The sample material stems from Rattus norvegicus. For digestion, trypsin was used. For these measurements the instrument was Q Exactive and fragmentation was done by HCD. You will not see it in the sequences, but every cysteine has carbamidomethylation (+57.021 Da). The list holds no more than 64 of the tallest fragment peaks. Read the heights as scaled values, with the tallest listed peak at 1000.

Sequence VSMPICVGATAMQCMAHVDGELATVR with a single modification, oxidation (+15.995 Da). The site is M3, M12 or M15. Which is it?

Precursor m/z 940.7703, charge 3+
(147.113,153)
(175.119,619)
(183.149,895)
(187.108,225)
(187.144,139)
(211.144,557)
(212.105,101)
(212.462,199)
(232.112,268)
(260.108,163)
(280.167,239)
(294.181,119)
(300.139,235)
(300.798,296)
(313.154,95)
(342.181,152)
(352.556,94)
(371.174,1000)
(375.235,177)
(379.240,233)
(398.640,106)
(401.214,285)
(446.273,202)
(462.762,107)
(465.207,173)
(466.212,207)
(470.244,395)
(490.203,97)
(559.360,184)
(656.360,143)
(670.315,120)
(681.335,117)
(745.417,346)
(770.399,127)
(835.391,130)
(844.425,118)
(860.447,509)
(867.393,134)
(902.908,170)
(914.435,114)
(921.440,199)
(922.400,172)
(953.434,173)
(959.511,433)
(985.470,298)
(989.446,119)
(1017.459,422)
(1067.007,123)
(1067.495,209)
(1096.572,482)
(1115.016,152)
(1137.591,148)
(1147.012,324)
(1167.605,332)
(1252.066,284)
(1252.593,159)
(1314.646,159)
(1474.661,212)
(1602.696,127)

Looking at y12 at 1314.646 and y13 at 1474.661, the match is with M15, not with M12. It is M15, and not M3, that fits y19^2+ at 1017.459, y21^2+ at 1147.012 and y23^2+ at 1252.066. The modification is assigned to M15: VSMPICVGATAMQCM[Oxidation]AHVDGELATVR.

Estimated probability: 95%
Marked peaks: 175.119 [y1], 183.149 [internal-PI-CO], 187.108 [b2], 211.144 [internal-PI], 232.112 [internal-CV-CO], 260.108 [internal-CV], 300.139 [b3-H2O], 371.174 [internal-PIC], 375.235 [y3], 446.273 [y4], 470.244 [internal-PICV], 559.360 [y5], 670.315 [b6-H2O], 745.417 [y7], 835.391 [y15-CH4SO^2+], 860.447 [y8], 867.393 [y15^2+], 902.908 [y16^2+], 921.440 [y17-CH4SO^2+], 922.400 [b17-H2O^2+], 953.434 [y17^2+], 959.511 [y9], 985.470 [y19-CH4SO^2+], 1017.459 [y19^2+], 1067.007 [y20^2+], 1096.572 [y10], 1115.016 [y21-CH4SO^2+], 1147.012 [y21^2+], 1167.605 [y11], 1252.066 [y23^2+], 1314.646 [y12], 1474.661 [y13]